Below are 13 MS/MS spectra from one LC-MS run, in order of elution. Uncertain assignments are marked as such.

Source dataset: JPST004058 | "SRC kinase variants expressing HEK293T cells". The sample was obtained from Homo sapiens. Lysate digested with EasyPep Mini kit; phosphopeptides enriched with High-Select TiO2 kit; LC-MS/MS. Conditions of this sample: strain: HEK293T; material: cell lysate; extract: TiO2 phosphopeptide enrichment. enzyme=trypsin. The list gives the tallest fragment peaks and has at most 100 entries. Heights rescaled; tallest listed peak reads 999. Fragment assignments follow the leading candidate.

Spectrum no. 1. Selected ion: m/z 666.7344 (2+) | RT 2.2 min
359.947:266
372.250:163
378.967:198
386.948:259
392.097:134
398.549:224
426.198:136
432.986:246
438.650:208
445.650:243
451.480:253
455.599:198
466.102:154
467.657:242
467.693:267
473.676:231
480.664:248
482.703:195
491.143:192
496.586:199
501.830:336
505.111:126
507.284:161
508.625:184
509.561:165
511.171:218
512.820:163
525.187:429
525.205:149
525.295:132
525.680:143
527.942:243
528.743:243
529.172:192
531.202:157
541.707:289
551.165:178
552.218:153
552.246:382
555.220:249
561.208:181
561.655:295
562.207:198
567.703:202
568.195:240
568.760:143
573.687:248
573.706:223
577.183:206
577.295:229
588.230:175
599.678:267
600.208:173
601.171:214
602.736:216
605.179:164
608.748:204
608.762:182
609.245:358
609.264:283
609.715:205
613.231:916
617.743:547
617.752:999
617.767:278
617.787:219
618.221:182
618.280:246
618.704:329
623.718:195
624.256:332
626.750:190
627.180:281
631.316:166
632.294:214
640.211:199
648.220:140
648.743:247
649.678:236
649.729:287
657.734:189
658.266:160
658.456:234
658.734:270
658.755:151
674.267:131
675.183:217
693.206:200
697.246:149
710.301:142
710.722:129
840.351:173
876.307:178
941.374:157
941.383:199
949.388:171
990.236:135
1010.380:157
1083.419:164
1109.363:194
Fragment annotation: y6 at 710.301; y9 at 941.374; b3 at 392.097; y10-H2O at 1010.380; b6-H3PO4 at 525.205; b6-H2O at 605.179; b9-H3PO4(2+) at 438.650; precursor-H3PO4(2+) at 617.743; precursor-H2O(2+) at 657.734
First choice: S(ph)HSGSSS(ph)PSPSR (confidence 0.30) / S(ph)HSGSSSPS(ph)PSR (confidence 0.25) / S(ph)HSGSSSPSPS(ph)R (confidence 0.10) / SHS(ph)GSSS(ph)PSPSR (confidence 0.05)
The site of the modification is ambiguous.

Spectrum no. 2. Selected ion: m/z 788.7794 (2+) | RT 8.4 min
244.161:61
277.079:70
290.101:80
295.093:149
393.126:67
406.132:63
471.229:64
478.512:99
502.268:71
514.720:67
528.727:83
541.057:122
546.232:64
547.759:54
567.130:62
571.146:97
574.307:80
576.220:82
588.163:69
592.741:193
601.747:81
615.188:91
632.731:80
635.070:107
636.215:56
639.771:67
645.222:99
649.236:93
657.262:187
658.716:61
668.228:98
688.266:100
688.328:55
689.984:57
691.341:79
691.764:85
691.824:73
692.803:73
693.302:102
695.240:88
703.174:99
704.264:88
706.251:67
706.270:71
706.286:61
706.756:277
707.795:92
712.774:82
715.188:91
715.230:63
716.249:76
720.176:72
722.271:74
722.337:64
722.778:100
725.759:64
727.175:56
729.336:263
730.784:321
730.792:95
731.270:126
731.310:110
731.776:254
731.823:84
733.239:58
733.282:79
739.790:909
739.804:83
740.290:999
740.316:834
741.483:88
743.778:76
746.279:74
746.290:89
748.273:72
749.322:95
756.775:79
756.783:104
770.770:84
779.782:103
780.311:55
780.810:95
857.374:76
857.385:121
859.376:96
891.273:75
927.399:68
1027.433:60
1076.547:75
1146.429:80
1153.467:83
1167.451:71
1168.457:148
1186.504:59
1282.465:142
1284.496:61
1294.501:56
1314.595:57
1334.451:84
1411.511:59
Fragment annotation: y2 at 295.093; y5 at 720.176; b4 at 471.229; b7 at 857.374; b10 at 1282.465; b11 at 1411.511; b11(2+) at 706.251; y3-H2O at 406.132; b10-H3PO4(2+) at 592.741; b10-H2O(2+) at 632.731; b11-H3PO4(2+) at 657.262; precursor-H3PO4(2+) at 739.790; precursor-CH4SO(2+) at 756.775; precursor-H2O(2+) at 779.782; precursor-H3PO4(2+) iso1 at 740.290
First choice: NAEREQES(ph)EEEM(ox) (confidence 0.90)
PTMs: phosphorylation on S8 and oxidation on M12 | Bonds covered: 4 of 11 | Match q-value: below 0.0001

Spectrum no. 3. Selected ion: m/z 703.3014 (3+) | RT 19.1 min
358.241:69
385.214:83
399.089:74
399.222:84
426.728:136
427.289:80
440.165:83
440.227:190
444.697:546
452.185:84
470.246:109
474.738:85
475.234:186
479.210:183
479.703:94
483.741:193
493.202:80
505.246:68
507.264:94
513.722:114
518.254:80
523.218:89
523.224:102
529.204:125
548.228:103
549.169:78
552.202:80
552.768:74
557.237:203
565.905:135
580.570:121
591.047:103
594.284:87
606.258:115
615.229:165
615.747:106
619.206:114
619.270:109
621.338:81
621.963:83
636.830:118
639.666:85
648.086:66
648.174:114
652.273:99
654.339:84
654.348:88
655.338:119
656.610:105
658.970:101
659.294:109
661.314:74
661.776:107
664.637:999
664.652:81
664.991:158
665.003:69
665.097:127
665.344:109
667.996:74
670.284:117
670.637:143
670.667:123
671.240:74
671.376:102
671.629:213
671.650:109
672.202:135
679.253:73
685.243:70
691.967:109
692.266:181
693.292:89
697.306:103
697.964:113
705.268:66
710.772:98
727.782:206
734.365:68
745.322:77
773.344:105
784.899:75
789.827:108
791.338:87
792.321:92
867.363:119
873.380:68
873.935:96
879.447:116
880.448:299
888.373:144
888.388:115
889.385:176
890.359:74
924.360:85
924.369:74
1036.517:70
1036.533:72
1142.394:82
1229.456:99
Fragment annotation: y5 at 529.204; y6 at 692.266; y7 at 791.338; y8 at 888.388; y8(2+) at 444.697; y10 at 1142.394; y11 at 1229.456; y11(2+) at 615.229; y12(2+) at 679.253; y13(2+) at 727.782; y16(2+) at 924.369; b5 at 654.339; b7 at 879.447; b7(2+) at 440.227; b8(2+) at 483.741; b11(2+) at 659.294; y6-H3PO4 at 594.284; y9-H3PO4(2+) at 479.210; b6-NH3 at 734.365; b8-H2O(2+) at 474.738; b8-NH3(2+) at 475.234; b9-H2O(2+) at 518.254; precursor-H3PO4(3+) at 670.637; precursor-H2O(3+) at 697.306; int PVYGSS(ph) at 671.240
First choice: FIHQQPQSSS(ph)PVYGSS(ph)AK (confidence 0.20) / FIHQQPQSSS(ph)PVYGS(ph)SAK (confidence 0.15) / FIHQQPQS(ph)SSPVYGSS(ph)AK (confidence 0.10) / FIHQQPQS(ph)SSPVYGS(ph)SAK (confidence 0.10)
The site of the modification is ambiguous.

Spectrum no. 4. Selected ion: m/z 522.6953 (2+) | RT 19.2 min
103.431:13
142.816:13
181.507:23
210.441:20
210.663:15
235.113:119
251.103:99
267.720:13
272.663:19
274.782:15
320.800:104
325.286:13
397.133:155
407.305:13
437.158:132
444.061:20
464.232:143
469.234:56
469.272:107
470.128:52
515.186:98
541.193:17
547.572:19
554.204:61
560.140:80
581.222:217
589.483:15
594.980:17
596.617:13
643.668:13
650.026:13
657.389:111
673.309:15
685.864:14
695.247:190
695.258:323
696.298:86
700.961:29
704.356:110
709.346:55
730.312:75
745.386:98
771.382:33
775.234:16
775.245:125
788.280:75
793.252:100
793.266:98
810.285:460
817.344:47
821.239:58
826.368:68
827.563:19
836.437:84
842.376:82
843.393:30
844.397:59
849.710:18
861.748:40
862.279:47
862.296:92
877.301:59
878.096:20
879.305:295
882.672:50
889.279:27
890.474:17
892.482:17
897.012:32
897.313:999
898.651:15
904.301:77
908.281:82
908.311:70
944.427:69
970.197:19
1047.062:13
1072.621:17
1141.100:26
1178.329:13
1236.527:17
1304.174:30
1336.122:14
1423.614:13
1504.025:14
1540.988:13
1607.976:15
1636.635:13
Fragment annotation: y3 at 581.222; y4 at 695.258; y5 at 810.285; y6 at 897.313; y5-NH3 at 793.252; y5-NH3(2+) at 397.133; y6-H2O at 879.305
First choice: FSDNYY(ph)R (confidence 0.50) / FSDNY(ph)YR (confidence 0.45)
The site of the modification is ambiguous.

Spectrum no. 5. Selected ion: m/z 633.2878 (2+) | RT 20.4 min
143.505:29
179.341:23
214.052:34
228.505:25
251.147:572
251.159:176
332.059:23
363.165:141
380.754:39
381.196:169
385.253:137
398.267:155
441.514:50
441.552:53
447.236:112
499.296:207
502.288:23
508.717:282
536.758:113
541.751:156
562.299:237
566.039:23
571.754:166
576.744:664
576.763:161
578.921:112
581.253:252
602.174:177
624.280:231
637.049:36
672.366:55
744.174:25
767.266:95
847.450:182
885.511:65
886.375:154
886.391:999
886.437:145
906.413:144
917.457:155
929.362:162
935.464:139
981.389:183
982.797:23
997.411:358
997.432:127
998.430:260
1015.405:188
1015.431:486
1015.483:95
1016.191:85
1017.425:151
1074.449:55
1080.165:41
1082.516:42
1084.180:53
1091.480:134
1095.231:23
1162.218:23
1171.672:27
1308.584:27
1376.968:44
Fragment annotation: y3 at 385.253; y4 at 499.296; y7 at 886.375; y8 at 1015.431; y9(2+) at 576.744; b2 at 251.147; b6 at 767.266; y8-H2O at 997.411; precursor-H2O(2+) at 624.280
First choice: LHESY(ph)GNPLR (confidence 0.95)
PTMs: phosphorylation on Y5 | Bonds covered: 5 of 9

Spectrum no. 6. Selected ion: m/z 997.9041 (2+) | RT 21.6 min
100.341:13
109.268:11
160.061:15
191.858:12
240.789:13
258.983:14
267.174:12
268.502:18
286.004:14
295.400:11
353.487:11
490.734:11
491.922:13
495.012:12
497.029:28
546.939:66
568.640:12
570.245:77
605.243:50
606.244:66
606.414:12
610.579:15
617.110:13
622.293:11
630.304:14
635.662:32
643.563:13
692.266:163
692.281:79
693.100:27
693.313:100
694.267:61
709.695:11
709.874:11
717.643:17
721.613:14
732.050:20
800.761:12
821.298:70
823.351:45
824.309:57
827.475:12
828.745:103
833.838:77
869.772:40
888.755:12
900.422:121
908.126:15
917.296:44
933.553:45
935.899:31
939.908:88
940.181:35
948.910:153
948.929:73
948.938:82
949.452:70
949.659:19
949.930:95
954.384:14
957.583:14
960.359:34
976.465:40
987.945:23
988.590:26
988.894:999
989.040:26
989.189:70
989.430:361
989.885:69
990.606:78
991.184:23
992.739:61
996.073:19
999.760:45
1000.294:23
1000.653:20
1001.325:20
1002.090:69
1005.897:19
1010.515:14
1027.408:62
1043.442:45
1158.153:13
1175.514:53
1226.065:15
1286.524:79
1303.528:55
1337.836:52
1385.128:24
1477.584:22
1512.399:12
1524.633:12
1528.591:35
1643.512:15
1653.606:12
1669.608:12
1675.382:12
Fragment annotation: y4 at 605.243; y5 at 692.266; y6 at 821.298; y11 at 1528.591; b7 at 960.359; b10 at 1303.528; b12 at 1477.584; precursor-H3PO4(2+) at 948.910; precursor-H2O(2+) at 988.894
First choice: EAEHLY(ph)HTLESSY(ph)QK (confidence 0.90)
PTMs: phosphorylation on Y6 and phosphorylation on Y13 | Bonds covered: 6 of 14 | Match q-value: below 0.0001

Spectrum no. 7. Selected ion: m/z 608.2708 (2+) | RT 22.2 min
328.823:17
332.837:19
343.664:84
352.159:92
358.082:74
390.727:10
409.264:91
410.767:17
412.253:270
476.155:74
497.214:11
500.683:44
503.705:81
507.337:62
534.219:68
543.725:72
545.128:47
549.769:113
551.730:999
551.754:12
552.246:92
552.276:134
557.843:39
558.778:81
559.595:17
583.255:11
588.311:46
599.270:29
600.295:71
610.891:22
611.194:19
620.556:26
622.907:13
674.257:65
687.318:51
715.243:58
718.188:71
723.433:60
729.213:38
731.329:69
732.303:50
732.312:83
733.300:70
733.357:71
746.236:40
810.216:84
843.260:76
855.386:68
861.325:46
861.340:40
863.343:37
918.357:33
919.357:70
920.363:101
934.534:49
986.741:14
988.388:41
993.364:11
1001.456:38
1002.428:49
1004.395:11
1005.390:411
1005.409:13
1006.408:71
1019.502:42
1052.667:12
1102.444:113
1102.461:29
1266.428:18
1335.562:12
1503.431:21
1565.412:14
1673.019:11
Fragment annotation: y5 at 732.303; y6 at 861.340; y7 at 918.357; y8 at 1005.390; y9 at 1102.444; y9(2+) at 551.730; b6 at 599.270; int GEDY(ph) at 545.128; int PSGEDY(ph) at 729.213
First choice: LPSGEDY(ph)NLK (confidence 0.99)
PTMs: phosphorylation on Y7 | Bonds covered: 6 of 9 | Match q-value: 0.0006

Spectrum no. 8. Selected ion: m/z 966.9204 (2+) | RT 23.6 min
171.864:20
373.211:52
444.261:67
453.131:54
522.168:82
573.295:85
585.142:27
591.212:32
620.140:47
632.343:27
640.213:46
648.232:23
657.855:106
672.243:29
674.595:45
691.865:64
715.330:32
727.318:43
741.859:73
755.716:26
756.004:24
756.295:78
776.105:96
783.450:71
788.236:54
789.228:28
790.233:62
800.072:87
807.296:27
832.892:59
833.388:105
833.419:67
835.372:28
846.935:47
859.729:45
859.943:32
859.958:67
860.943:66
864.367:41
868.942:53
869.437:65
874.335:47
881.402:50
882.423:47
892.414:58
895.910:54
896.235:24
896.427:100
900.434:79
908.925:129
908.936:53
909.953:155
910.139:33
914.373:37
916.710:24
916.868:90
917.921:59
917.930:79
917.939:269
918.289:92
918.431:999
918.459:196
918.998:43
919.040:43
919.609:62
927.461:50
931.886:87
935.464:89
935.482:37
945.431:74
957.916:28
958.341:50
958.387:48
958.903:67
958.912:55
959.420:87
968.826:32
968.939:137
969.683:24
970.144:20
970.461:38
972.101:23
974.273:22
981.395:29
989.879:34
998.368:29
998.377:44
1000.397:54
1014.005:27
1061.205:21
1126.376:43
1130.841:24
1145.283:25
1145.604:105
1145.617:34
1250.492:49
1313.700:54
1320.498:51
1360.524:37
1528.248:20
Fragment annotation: y4 at 444.261; y5 at 573.295; y8 at 935.464; y10 at 1145.604; y12 at 1313.700; y15(2+) at 832.892; b4 at 453.131; b5 at 620.140; b7 at 788.236; b9 at 998.368; b12 at 1360.524; y8-NH3 at 918.431; y13-H3PO4(2+) at 691.865; b5-H3PO4 at 522.168; precursor-H3PO4(2+) at 917.930; precursor-H2O(2+) at 957.916; precursor-NH3(2+) at 958.387; y15(2+) iso1 at 833.388
First choice: TS(ph)PSS(ph)PAPLPHQEATPR (confidence 0.60) / T(ph)SPSS(ph)PAPLPHQEATPR (confidence 0.30)
The site of the modification is ambiguous.

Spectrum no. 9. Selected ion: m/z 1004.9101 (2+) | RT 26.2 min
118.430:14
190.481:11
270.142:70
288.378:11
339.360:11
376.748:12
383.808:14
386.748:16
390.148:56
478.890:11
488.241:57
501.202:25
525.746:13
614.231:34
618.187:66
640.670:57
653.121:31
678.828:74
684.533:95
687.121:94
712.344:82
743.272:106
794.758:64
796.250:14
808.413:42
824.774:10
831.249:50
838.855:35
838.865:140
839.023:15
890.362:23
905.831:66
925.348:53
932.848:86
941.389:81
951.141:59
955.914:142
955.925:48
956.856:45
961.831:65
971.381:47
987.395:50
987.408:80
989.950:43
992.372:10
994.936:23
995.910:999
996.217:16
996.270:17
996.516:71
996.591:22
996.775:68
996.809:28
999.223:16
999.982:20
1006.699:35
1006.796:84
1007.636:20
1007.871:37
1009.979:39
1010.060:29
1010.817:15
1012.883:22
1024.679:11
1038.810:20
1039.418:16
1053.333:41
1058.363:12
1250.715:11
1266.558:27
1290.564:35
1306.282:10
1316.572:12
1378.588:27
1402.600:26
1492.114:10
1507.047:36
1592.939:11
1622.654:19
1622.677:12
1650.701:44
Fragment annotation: y2 at 390.148; y4 at 614.231; y5 at 743.272; y7 at 971.381; b8 at 925.348; b11 at 1266.558; precursor-H3PO4(2+) at 955.925; precursor-H2O(2+) at 995.910
First choice: ETGGTY(ph)HVILDESHY(ph)K (confidence 0.85)
PTMs: phosphorylation on Y6 and phosphorylation on Y15 | Bonds covered: 5 of 15

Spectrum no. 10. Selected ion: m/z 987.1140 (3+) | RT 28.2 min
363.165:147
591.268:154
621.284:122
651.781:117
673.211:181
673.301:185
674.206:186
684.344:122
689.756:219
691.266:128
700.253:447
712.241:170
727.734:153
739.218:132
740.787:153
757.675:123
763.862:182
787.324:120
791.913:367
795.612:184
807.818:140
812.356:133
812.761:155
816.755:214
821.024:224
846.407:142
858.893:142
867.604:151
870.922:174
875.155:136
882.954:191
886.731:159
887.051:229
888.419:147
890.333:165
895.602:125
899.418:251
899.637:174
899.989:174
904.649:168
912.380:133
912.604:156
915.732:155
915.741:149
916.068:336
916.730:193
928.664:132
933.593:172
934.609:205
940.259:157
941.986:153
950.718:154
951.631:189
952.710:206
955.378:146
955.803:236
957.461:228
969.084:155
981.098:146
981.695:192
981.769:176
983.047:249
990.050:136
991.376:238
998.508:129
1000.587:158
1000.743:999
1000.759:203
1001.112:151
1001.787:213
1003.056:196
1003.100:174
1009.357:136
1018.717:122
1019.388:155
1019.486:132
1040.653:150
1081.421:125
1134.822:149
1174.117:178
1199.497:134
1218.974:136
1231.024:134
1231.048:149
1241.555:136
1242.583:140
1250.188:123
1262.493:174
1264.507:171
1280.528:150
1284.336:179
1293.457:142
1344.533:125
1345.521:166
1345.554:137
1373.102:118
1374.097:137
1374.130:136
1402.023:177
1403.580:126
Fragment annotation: y11(2+) at 689.756; y25(3+) at 886.731; y26(2+) at 1373.102; y26(3+) at 915.732; b11 at 998.508; y11-H3PO4 at 1280.528; precursor-H2O(3+) at 981.098; y26(3+) iso1 at 916.068
First choice: TLSPTPASATAPTSQGIPTSDEES(ph)T(ph)PKK (confidence 0.20) / TLSPTPASATAPTSQGIPTS(ph)DEEST(ph)PKK (confidence 0.10) / TLSPTPASATAPTSQGIPTS(ph)DEES(ph)TPKK (confidence 0.10) / TLSPTPASATAPTSQGIPT(ph)SDEEST(ph)PKK (confidence 0.05)
The site of the modification is ambiguous.

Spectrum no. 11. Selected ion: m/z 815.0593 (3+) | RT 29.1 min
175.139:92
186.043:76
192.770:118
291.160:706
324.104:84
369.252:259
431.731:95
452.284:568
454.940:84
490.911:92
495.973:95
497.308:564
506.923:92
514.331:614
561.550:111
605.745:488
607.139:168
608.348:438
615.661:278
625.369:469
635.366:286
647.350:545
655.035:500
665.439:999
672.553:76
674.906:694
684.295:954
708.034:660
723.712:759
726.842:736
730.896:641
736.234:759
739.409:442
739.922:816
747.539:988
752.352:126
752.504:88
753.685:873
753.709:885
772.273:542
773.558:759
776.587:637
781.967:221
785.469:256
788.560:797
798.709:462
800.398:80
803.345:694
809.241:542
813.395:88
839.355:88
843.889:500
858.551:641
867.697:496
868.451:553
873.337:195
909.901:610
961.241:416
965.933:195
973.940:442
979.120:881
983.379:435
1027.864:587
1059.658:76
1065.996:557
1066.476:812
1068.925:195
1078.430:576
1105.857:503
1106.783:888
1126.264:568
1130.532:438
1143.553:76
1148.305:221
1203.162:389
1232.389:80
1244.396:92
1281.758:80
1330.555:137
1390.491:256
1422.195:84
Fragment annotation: y9 at 983.379; y16(2+) at 909.901; y17(2+) at 973.940; y19(2+) at 1065.996; y20(3+) at 753.685; b5 at 497.308; b6 at 625.369; b7 at 739.409; b8 at 868.451; b13(2+) at 730.896; b6-NH3 at 608.348
First choice: ALQALQNEPIPERS(ph)PQNGESGK (confidence 0.70) / ALQALQNEPIPERSPQNGES(ph)GK (confidence 0.20)
The site of the modification is ambiguous.

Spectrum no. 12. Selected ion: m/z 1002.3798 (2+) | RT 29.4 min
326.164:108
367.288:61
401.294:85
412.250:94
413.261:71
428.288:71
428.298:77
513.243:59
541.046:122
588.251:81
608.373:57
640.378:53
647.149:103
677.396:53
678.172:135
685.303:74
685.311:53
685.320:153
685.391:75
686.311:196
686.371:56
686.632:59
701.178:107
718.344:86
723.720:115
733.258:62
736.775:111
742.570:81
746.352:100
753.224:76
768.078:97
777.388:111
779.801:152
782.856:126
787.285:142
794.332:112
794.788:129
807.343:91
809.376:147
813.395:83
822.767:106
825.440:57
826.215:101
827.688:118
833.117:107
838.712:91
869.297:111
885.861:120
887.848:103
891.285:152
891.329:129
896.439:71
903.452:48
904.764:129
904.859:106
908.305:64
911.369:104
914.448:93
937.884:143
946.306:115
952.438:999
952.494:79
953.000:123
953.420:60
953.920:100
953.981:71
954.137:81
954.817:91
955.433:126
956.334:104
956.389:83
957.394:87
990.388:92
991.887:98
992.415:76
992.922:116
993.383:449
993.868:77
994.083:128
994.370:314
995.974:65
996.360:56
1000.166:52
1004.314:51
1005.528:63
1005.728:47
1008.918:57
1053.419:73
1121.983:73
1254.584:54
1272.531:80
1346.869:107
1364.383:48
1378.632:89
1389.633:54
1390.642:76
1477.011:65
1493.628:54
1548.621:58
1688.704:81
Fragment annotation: y4 at 588.251; y5 at 685.311; y6 at 813.395; y7 at 914.448; y10 at 1378.632; y13(2+) at 887.848; y7-H2O at 896.439; precursor-H2O(2+) at 993.383; precursor-NH3(2+) at 993.868
First choice: NDNDS(ph)WDYTKPY(ph)LGR (confidence 0.65) / NDNDSWDY(ph)TKPY(ph)LGR (confidence 0.20)
The site of the modification is ambiguous.

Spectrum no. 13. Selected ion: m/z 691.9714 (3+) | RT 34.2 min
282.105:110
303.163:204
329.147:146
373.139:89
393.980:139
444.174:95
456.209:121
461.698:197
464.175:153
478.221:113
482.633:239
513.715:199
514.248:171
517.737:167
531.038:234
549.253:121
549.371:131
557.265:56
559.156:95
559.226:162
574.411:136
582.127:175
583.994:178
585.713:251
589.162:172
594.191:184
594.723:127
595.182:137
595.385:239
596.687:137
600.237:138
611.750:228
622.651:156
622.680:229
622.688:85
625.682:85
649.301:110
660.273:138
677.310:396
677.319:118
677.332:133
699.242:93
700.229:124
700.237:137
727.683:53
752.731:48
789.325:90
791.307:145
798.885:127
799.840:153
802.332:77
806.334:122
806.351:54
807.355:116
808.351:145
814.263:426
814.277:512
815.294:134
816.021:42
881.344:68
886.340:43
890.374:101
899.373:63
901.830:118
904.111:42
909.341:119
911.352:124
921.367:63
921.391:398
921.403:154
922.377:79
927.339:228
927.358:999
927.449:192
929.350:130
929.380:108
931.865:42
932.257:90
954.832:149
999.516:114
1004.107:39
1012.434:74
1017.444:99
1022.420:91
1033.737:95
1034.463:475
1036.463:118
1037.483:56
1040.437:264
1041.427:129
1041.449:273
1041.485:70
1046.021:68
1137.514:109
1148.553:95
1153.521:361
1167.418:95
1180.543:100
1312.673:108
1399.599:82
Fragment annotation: y4 at 478.221; y5 at 549.253; y6 at 677.310; y7 at 806.351; y8 at 921.391; y9 at 1034.463; y9(2+) at 517.737; b4 at 456.209; b5 at 699.242; b6 at 814.263; b7 at 927.358; b7(2+) at 464.175; b8 at 1040.437; b9 at 1153.521; y6-NH3 at 660.273; y7-NH3 at 789.325; y9-NH3 at 1017.444; b7-H2O at 909.341; b8-H2O at 1022.420; int EQA at 329.147; int DEQ at 373.139; int DEQA at 444.174; b8 iso1 at 1041.449
First choice: (pyro)-QDTKY(ph)DLILDEQAEDSK (confidence 0.99)
PTMs: cyclisation to pyroglutamate on the N-terminus and phosphorylation on Y5 | Bonds covered: 10 of 16 | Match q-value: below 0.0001